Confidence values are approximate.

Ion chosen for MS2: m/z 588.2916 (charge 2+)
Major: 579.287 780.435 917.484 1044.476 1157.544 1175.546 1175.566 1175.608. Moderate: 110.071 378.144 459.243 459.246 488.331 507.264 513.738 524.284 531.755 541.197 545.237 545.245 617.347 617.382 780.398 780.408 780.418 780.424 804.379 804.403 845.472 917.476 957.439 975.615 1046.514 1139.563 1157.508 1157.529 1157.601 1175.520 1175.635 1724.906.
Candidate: EEHYELRSI (firm)
Modified residues: none
Chemical formula: C51H78N14O18
Calculated mass: 1174.5619 Da
Mass error: +5.8 ppm
Matched intensity: 39%
Bond coverage: 5 of 8
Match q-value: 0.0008
Source protein: Plasminogen activator inhibitor 2 (SERPINB2, P05120)
Location: 315-323
Organism: Homo sapiens
Residues the ladder does not order: Y4-R7
Marked peaks: 1175.566: precursor, 579.287: precursor-H2O++, 917.484: y7, 1044.476: b8, 1046.514: y8, 780.424: y6, 957.439: b7, 110.071: H immonium, 541.197: b4-H2O, 513.738: b8-H2O++, 459.246: y7++, 378.144: b3-H2O

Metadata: The sample was taken from Homo sapiens. Recorded for this sample: strain: LCL 721.220; material: B-lymphoblast cell line; genotype: HLA-B*44:05 with tapasin; extract: MHC class I immunoaffinity purified peptides, acid eluted; fraction: 4. The peptides under study were measured in the absence of a protease digestion step. Instrument used: TripleTOF 5600.